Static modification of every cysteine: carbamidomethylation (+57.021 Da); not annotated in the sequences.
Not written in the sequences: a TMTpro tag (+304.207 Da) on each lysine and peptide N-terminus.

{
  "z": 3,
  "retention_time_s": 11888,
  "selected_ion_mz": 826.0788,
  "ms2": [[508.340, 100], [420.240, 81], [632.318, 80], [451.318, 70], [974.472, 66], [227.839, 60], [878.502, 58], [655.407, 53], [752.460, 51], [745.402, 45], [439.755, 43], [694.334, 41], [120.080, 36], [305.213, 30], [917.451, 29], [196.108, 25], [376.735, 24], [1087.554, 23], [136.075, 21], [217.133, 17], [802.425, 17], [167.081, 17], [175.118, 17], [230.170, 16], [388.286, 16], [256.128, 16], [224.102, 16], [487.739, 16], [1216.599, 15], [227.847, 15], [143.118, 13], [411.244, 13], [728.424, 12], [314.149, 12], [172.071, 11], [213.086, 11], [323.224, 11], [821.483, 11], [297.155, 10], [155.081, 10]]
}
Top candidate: DPDLGDGLENGLGS[Phospho]PFGK
Match probability: 0.99
Explained intensity: 71%; Backbone bonds with an ion: 12 of 17; Organism: Homo sapiens; Order not fixed by the main ion series: P2-D3, N10-S14
Identified fragments: y1 451.318; y2 508.340; y3 655.407; y4 752.460; y4++ 376.735; b1 420.240; b3 632.318; b4 745.402; b5 802.425; b6 917.451; b7 974.472; b8 1087.554; b9 1216.599; y5-H3PO4 821.483; y5-H3PO4++ 411.244; y6-H3PO4 878.502; y6-H3PO4++ 439.755; int. NG 172.071; int. PD 213.086; F immonium 120.080; cleaved tag 305.213

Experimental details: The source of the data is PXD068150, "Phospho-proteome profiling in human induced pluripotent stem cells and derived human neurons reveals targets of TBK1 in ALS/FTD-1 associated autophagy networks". The sample was taken from Homo sapiens. Experimental condition: method: TMTpro 18-plex, Orbitrap HCD MS2. The protein sample was treated with trypsin for digestion. Fragmentation: HCD.